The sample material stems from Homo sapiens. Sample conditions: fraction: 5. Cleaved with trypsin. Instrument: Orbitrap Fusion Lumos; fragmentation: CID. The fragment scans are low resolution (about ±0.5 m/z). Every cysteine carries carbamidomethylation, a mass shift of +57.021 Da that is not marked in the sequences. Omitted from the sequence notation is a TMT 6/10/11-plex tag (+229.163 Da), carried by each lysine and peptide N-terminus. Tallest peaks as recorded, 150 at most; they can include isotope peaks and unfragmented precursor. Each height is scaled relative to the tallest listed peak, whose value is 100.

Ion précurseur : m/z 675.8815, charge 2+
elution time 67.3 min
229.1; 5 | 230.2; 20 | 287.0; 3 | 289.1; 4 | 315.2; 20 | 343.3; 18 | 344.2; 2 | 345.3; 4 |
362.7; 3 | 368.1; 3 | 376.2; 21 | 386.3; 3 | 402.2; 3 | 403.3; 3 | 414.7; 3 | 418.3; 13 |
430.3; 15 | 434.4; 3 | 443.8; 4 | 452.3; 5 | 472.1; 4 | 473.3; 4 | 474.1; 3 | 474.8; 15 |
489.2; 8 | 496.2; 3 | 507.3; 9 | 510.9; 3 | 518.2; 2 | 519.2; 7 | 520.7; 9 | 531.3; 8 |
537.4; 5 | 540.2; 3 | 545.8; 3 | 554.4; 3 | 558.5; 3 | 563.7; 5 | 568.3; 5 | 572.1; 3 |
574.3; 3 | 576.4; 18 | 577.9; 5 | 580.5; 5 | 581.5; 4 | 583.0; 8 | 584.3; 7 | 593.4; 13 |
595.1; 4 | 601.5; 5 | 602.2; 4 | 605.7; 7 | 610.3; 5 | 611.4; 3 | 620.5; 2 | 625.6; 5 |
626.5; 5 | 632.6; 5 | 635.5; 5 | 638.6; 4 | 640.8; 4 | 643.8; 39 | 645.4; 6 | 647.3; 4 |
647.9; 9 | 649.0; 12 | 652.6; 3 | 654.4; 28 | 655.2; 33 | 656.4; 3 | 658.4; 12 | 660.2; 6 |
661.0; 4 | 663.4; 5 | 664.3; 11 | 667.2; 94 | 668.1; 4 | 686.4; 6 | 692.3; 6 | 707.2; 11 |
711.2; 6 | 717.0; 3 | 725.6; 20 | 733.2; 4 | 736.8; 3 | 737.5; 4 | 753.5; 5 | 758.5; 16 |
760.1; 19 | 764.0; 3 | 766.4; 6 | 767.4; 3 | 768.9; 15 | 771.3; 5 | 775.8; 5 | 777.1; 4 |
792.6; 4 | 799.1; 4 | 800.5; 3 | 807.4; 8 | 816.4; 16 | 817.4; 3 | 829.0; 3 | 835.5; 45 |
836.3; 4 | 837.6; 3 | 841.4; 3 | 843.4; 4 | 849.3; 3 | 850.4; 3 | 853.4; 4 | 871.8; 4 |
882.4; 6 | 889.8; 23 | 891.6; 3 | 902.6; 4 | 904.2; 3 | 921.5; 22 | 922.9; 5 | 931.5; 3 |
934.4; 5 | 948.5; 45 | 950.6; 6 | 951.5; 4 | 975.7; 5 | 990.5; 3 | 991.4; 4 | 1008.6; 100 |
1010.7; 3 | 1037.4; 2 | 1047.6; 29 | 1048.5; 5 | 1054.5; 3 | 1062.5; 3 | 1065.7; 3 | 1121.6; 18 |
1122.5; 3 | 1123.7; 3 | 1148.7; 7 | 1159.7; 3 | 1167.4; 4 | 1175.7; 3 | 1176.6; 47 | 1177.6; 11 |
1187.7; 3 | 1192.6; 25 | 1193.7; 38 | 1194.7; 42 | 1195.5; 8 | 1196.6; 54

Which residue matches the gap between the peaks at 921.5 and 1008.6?
Gap of 87.1 observed, consistent with residue mass 87.0 for serine (S).

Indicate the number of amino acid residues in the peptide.
It contains 9 residues.

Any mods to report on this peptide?
No, there is none to report.

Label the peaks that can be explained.
- 403.3: y3
- 758.5: y6
- 921.5: y7
- 1008.6: y8
- 343.3: b1
- 430.3: b2
- 593.4: b3
- 835.5: b5
- 948.5: b6
- 1047.6: b7
- 1176.6: b8
- 990.5: y8-H2O
- 931.5: b6-NH3
- 1159.7: b8-NH3
- 315.2: a1
- 667.2: parent-H2O^2
- 836.3: b5 iso1
- 1048.5: b7 iso1
- 1177.6: b8 iso1

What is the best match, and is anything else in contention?
LSYNQLVER
P(correct): 99%

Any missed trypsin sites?
No missed sites.